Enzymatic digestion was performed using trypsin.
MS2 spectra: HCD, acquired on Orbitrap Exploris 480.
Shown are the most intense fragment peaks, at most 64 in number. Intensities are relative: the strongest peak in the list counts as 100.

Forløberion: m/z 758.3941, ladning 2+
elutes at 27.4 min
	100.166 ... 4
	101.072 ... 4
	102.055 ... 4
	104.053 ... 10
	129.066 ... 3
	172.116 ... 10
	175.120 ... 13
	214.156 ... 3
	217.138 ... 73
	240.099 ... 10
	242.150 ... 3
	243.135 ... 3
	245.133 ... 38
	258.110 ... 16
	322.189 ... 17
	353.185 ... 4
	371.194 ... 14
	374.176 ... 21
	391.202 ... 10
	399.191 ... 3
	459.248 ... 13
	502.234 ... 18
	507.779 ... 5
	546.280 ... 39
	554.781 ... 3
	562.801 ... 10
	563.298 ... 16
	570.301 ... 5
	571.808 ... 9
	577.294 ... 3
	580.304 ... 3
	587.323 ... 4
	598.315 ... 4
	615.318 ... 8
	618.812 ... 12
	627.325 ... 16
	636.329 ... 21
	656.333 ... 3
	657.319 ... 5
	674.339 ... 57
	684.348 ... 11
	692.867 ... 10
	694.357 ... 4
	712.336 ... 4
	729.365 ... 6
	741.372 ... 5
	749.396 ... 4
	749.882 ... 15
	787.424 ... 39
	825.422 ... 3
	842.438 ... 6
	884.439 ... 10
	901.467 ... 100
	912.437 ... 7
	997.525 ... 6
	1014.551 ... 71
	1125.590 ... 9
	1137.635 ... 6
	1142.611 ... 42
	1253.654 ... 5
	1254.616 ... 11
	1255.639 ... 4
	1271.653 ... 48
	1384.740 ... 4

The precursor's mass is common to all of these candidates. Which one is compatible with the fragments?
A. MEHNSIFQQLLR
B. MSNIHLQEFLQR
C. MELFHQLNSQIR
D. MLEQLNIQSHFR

Answer: D

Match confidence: very high, 99%
Explained peaks: 901.467 -> y7, 217.138 -> a2, 1014.551 -> y8, 674.339 -> y5, 1271.653 -> y10, 1142.611 -> y9, 546.280 -> y4, 787.424 -> y6, 245.133 -> b2, 374.176 -> b3, 636.329 -> y10^2+, 502.234 -> b4, 322.189 -> y2, 563.298 -> y9-NH3^2+, 627.325 -> y10-H2O^2+, 258.110 -> internal EQ, 749.882 -> prec-NH3^2+, 371.194 -> internal LEQ, 175.120 -> y1, 459.248 -> y3, 1254.616 -> y10-NH3, 884.439 -> y7-NH3, 562.801 -> y9-H2O^2+, 692.867 -> y11^2+, 104.053 -> imm M, 240.099 -> internal EQ-H2O, 571.808 -> y9^2+, 1125.590 -> y9-NH3, 615.318 -> b5, 729.365 -> b6, 997.525 -> y8-NH3, 507.779 -> y8^2+, 1253.654 -> y10-H2O, 657.319 -> y5-NH3, 101.072 -> imm Q, 712.336 -> b6-NH3, 1384.740 -> y11, 587.323 -> a5, 102.055 -> imm E, 353.185 -> internal LEQ-H2O, 242.150 -> internal QL, 825.422 -> b7-NH3, 656.333 -> y5-H2O, 214.156 -> internal QL-CO, 243.135 -> internal LE